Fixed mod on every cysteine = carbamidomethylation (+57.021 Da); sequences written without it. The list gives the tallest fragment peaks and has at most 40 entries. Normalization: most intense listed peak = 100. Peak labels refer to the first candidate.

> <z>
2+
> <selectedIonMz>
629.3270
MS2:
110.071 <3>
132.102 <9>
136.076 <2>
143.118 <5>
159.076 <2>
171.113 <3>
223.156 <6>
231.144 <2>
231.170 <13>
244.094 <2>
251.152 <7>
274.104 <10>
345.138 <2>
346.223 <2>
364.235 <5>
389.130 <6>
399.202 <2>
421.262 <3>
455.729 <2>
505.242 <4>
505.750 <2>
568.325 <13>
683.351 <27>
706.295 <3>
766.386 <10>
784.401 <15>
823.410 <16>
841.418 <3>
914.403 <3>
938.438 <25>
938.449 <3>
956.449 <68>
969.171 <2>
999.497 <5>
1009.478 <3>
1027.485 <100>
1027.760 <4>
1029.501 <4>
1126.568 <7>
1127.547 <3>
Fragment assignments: y1 +L = 132.102, y2 +V = 231.170, b2 +HI = 251.152, b3 +L = 364.235, b4 +G = 421.262, b5 +F = 568.325, b6 +D = 683.351, b7 +T = 784.401, b8 +G = 841.418, b9 +D = 956.449, b10 +A = 1027.485, b3-H2O = 346.223, b7-H2O = 766.386, b8-H2O = 823.410, b9-H2O = 938.438, b10-H2O = 1009.478, b10-H2O++ = 505.242, a2 = 223.156, a10 = 999.497, int. LG-CO = 143.118, int. TG = 159.076, int. LG = 171.113, int. GDA = 244.094, int. DTG = 274.104, int. TGDA = 345.138, int. DTGD = 389.130, imm. H = 110.071
Rank 1: HILGFDTGDAVL
Probability: 0.99
Elemental formula: C57H88N14O18
Error: -0.5 ppm
Share of listed intensity explained: 90%
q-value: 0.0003
Protein match: RNA transcription, translation and transport factor protein (RTRAF, Q9Y224)
Protein positions: 186-197

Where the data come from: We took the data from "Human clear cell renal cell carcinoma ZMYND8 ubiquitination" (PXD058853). The sample material stems from Homo sapiens. Recorded for this sample: strain: HEK293T; material: cell lysate immunoprecipitate; genotype: overexpression of tagged ZMYND8, ubiquitin and SPOP. The protein sample was treated with trypsin for digestion. Instrument of acquisition: LTQ Orbitrap Elite. Fragment peaks have been charge-reduced to 1+ wherever their charge could be determined.